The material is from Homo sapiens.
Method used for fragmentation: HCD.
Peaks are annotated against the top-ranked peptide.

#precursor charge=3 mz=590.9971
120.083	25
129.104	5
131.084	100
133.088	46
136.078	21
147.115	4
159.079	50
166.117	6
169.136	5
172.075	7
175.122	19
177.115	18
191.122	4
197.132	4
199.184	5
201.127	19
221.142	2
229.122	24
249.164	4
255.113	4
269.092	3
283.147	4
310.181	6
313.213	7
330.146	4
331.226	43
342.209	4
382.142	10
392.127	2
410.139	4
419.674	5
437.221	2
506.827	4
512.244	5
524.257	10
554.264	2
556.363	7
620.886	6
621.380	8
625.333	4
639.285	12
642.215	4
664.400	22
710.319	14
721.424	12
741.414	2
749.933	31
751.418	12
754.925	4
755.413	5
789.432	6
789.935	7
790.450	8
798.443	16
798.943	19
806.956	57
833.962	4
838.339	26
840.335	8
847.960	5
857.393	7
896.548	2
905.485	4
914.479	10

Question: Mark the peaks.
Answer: y1 175.122, y2 331.226, y2^2 166.117, y8^2 506.827, y9^2 556.363, y10^2 620.886, y11^2 664.400, y12^2 721.424, y13^2 749.933, y14^2 806.956, b2 159.079, b4 330.146, b15^2 798.943, y13-NH3^2 741.414, y14-NH3^2 798.443, y15-NH3^2 833.962, b3-H2O 255.113, b15-H2O^2 789.935, a2 131.084

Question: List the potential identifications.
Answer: SANGNSEVVKLLLDRR
Confidence: secure, 99%

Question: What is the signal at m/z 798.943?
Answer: Peak at m/z 798.943, assigned b15^2: the first 15 residues (SANGNSEVVKLLLDR), charge 2+.